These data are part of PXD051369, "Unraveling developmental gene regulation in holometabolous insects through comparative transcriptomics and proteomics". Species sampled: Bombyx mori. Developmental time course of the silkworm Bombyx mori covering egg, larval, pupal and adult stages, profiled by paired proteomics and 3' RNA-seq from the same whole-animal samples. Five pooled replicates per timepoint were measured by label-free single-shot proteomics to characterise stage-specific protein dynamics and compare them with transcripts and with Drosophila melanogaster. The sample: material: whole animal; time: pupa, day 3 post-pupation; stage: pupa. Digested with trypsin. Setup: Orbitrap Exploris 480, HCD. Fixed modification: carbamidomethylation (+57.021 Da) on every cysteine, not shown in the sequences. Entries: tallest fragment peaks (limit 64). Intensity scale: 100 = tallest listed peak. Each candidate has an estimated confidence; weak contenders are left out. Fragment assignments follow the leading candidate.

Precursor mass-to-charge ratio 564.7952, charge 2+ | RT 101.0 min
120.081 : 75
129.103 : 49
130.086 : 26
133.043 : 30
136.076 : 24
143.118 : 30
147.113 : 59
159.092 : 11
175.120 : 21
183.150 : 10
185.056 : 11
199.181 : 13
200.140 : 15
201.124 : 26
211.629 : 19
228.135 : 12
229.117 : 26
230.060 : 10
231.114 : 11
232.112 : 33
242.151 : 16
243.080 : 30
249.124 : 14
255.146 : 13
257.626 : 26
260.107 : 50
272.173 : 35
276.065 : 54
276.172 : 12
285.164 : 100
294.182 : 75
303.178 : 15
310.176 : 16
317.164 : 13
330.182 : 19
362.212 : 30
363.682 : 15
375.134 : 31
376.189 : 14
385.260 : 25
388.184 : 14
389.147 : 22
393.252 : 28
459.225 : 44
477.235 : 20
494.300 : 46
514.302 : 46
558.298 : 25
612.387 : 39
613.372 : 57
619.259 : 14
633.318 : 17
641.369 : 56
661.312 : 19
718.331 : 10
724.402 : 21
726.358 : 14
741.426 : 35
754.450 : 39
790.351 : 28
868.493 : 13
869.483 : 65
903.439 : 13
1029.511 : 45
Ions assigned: y1 (147.113); y2 (294.182); y3 (393.252); y4 (494.300); y5 (641.369); y6 (754.450); y7 (869.483); y8 (1029.511); b2 (260.107); b3 (375.134); y1-H2O (129.103); y1-NH3 (130.086); y2-H2O (276.172); b6-H2O (718.331); a2 (232.112); int IFT (362.212); int N[+0.9840]IF (376.189); int CN[+0.9840]I (389.147); int N[+0.9840]IFT (477.235); Imm-F (120.081); Imm-C(cam) (133.043)
Peptide candidates: {"VCN[+0.9840]IFTVFK": 0.99}
Mods: deamidation on N3
Formula: C53H81N11O14S
Calculated mass: 1127.5685 Da
Explained intensity: 44%
Bonds covered: 8 of 8
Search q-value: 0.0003
Residues the ladder does not order: none